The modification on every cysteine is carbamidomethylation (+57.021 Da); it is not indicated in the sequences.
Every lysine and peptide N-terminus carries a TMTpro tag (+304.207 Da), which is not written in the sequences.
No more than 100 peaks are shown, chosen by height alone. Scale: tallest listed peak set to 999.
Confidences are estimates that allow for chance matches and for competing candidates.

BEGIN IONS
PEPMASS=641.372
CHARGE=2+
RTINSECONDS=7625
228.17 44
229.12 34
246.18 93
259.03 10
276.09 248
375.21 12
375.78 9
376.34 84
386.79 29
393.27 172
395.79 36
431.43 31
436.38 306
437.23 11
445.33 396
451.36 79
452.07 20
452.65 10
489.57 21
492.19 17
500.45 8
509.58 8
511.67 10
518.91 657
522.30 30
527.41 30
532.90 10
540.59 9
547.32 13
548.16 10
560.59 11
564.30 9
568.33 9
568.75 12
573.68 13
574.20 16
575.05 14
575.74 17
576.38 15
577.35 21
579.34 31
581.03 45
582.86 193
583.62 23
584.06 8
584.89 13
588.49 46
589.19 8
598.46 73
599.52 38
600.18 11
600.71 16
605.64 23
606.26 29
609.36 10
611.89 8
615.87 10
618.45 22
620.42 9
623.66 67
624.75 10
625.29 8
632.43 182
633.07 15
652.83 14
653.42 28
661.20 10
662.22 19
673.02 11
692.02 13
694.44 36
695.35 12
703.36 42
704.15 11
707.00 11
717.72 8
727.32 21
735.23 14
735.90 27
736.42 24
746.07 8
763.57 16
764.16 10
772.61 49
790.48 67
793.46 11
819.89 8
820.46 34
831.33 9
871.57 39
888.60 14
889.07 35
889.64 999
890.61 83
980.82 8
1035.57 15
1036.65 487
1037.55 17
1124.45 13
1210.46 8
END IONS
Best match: ALVDSVFQV
Estimated confidence: 99%
Modifications: only the fixed ones
Calculated monoisotopic mass: 1280.7301 Da
Matched intensity: 43%
Bonds covered: 6 of 8
From protein: Retinol-binding protein 3 (Rbp3, P49194)
Protein positions: 422-430
Organism: Mus musculus
Measured neutral mass: 1280.729 Da
Order taken from the database: L2-V3, Q8-V9
Annotated peaks: 889.64 = b6, 1036.65 = b7, 632.43 = prec-H2O²⁺, 393.27 = y3, 246.18 = y2, 376.34 = b1, 890.61 = b6 isotope, 790.48 = b5, 772.61 = b5-H2O, 588.49 = b3, 228.17 = y2-H2O, 703.36 = b4, 871.57 = b6-H2O, 694.44 = y6, 579.34 = y5, 1037.55 = b7 isotope, 695.35 = y6 isotope

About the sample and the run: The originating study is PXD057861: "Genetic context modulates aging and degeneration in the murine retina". The sample derives from Mus musculus. Sample conditions: material: retina; mixed conditions: nine mouse strains at 4, 12 and 18 months, both sexes, plus pooled carrier channel. The enzyme used for digestion was trypsin. Which instrument and fragmentation? Orbitrap Eclipse and CID. The fragment scans are low resolution (about ±0.5 m/z).